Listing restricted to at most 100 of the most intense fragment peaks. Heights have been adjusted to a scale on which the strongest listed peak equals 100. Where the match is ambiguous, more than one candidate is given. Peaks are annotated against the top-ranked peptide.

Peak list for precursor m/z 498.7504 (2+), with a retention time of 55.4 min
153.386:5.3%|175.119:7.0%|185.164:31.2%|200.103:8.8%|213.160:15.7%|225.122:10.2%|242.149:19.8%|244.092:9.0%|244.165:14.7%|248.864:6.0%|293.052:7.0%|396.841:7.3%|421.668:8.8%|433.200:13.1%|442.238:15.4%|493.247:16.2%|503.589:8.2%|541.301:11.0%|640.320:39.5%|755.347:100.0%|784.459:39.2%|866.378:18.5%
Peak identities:
y1 175.119
y5 640.320
y6 755.347
b2 242.149
y7-NH3 866.378
y7-H2O++ 433.200
b2-NH3 225.122
int. QD 244.092
Assignment: LQDRDGHR
Confidence: likely, 80%
Measured neutral mass: 995.486 Da

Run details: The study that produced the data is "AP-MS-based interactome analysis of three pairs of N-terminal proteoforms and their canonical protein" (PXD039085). Taxonomy: Homo sapiens. Sample details: strain: HEK293T; material: cells (anti-FLAG pull-down from lysate); treatment: bait EIF4A1-FLAG canonical (full-length). The peptides result from digestion with trypsin. Measured on Q Exactive HF (HCD).